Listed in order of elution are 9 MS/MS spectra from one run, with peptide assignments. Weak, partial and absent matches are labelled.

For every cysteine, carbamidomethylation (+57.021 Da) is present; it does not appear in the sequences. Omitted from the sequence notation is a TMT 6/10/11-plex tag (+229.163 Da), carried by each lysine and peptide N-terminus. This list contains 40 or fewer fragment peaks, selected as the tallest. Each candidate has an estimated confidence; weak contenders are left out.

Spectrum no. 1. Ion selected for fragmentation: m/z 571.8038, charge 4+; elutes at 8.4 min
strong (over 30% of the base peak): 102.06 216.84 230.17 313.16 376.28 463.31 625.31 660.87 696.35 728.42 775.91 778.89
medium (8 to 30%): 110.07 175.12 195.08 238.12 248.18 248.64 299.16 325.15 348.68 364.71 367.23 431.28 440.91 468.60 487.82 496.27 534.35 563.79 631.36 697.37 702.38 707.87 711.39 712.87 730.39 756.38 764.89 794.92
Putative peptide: HEEAPGHRPTTNPN(-nh3)ASK
Match confidence: more likely than not
Interpreted peaks: 102.06 [immonium E]; 110.07 [immonium H]; 195.08 [int(PN(-nh3))]; 230.17 [cleaved tag]; 248.64 [b2²⁺]; 313.16 [b3²⁺]; 348.68 [b4²⁺]; 364.71 [y5²⁺]; 367.23 [b1]; 376.28 [y1]; 463.31 [y2]; 496.27 [b2]; 534.35 [y3]; 563.79 [b8-NH3²⁺]; 625.31 [b3]; 631.36 [y4]; 696.35 [b4]; 711.39 [y5-NH3]; 712.87 [b11-H2O²⁺]; 728.42 [y5]; 778.89 [b12²⁺]; 794.92 [y13²⁺]

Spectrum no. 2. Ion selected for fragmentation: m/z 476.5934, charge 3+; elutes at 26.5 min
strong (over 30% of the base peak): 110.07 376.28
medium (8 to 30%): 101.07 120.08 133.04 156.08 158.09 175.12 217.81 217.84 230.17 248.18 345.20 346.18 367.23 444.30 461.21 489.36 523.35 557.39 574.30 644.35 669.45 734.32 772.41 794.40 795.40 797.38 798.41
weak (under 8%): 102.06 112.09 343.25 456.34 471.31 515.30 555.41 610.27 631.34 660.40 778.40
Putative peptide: TIIHCLN(deam)GGGR
Match confidence: almost certain
Molecular formula: C57[13C]4H103N18[15N]O18S
Interpreted peaks: 110.07 [immonium H]; 112.09 [immonium R-NH3]; 133.04 [immonium C(cam)]; 158.09 [y1-NH3]; 175.12 [y1]; 230.17 [cleaved tag]; 346.18 [y4]; 444.30 [b2]; 461.21 [y5]; 557.39 [b3]; 574.30 [y6]; 734.32 [y7]

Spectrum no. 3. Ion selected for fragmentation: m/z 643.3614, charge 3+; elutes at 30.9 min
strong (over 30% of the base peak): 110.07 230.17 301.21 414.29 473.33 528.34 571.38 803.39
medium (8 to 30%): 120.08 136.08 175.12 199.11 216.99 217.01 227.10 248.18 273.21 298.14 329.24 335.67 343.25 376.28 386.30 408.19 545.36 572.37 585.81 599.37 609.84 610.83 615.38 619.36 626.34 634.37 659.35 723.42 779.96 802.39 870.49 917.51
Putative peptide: VYAALGNHDFHPK isolated at M+1
Match confidence: highly likely
Molecular formula: C84[13C]8H137N21[15N]2O22
Interpreted peaks: 110.07 [immonium H]; 120.08 [immonium F]; 136.08 [immonium Y]; 230.17 [cleaved tag]; 329.24 [b1]; 376.28 [y1]; 473.33 [y2]; 585.81 [b9²⁺]; 659.35 [b10²⁺]

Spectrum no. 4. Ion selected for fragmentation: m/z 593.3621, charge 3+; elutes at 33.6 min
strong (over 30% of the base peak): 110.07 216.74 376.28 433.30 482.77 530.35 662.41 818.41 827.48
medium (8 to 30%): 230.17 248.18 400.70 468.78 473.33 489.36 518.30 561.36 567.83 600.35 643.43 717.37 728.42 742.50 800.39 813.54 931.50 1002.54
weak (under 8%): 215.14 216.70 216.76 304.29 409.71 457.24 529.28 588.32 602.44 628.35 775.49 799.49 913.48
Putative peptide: QLEQVHAVIGPK isolated at M+1
Match confidence: highly likely
Molecular formula: C75[13C]8H139N19[15N]2O21
Interpreted peaks: 110.07 [immonium H]; 230.17 [cleaved tag]; 376.28 [y1]; 473.33 [y2]; 482.77 [b6²⁺]; 518.30 [b7²⁺]; 530.35 [y3]; 567.83 [b8²⁺]; 600.35 [b3]; 643.43 [y4]; 728.42 [b4]; 742.50 [y5]; 799.49 [a5]; 813.54 [y6]; 827.48 [b5]

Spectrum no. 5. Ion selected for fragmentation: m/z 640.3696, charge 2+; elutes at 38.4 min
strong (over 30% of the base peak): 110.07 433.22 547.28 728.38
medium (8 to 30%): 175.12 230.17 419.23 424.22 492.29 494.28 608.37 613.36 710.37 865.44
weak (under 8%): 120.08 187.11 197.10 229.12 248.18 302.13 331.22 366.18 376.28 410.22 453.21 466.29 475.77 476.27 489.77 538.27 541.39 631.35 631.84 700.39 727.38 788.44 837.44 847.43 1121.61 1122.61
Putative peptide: unknown

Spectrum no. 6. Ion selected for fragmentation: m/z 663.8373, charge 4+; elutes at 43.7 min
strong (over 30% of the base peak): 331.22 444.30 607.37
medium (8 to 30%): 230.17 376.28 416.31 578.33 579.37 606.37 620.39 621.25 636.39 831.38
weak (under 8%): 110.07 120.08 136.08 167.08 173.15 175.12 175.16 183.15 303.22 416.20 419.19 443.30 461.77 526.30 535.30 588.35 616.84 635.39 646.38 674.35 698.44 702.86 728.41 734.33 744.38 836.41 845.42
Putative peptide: VINAAHSFYN(deam)GTTTLPISDEDR isolated at M+1
Match confidence: highly likely
Molecular formula: C113[13C]4H180N29[15N]O40
Interpreted peaks: 110.07 [immonium H]; 120.08 [immonium F]; 136.08 [immonium Y]; 175.12 [y1]; 230.17 [cleaved tag]; 416.20 [y7²⁺]; 419.19 [y3]; 461.77 [b7²⁺]; 526.30 [b8-H2O²⁺]; 535.30 [b8²⁺]; 616.84 [b9²⁺]; 621.25 [y5]; 674.35 [b10²⁺]; 698.44 [b5]; 702.86 [b11²⁺]; 734.33 [y6]; 744.38 [b12-H2O²⁺]; 831.38 [y7]; 845.42 [b14-H2O²⁺]

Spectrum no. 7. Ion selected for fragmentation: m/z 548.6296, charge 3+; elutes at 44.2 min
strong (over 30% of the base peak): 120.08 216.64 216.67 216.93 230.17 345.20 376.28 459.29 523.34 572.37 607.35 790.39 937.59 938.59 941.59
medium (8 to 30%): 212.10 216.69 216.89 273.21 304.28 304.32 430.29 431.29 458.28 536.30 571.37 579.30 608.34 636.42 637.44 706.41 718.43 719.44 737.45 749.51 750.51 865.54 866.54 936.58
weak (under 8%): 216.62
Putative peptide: DSFPNFVACK isolated at M+1
Match confidence: almost certain
Molecular formula: C69[13C]8H117N15[15N]2O20S
Interpreted peaks: 120.08 [immonium F]; 230.17 [cleaved tag]; 345.20 [b1]; 376.28 [y1]; 536.30 [y2]; 579.30 [b3]; 607.35 [y3]; 706.41 [y4]; 790.39 [b5]

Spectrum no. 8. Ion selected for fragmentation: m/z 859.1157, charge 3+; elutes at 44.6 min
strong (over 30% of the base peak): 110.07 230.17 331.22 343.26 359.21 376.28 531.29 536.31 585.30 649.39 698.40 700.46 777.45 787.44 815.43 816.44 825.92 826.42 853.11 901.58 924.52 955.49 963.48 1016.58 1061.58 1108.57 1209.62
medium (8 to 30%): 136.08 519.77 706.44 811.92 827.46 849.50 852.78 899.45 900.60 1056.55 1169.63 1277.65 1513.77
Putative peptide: EPEIQETLQSEHFQLCK isolated at M+1
Match confidence: almost certain
Molecular formula: C107[13C]8H182N26[15N]2O36S
Interpreted peaks: 110.07 [immonium H]; 230.17 [cleaved tag]; 331.22 [a1]; 359.21 [b1]; 376.28 [y1]; 531.29 [y6²⁺]; 536.31 [y2]; 585.30 [b3]; 649.39 [y3]; 698.40 [b4]; 777.45 [y4]; 825.92 [b12²⁺]; 826.42 [b12²⁺ M+1]; 852.78 [p-H2O³⁺]; 853.11 [p-NH3³⁺]; 899.45 [b13²⁺]; 924.52 [y5]; 955.49 [b6]; 963.48 [b14²⁺]; 1056.55 [b7]; 1061.58 [y6]; 1108.57 [y16²⁺]; 1169.63 [b8]; 1277.65 [y8]; 1513.77 [b11]

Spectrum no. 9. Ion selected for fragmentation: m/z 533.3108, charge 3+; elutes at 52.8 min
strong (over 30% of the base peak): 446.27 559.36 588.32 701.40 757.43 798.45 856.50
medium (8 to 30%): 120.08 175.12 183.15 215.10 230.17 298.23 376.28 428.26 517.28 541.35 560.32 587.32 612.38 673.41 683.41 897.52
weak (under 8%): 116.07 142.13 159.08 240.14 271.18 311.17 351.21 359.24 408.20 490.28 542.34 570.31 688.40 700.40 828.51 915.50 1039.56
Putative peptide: none found

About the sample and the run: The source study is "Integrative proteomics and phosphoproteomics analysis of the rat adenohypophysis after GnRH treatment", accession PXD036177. Taxon: Rattus norvegicus. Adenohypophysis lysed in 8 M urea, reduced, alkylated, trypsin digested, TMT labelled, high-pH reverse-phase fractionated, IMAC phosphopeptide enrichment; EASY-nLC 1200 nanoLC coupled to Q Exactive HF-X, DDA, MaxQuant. Experimental condition: material: adenohypophysis; multiplexed conditions: negative control and GnRH (gonadorelin) treated. The proteins had been digested by trypsin. The spectra were recorded with HCD fragmentation.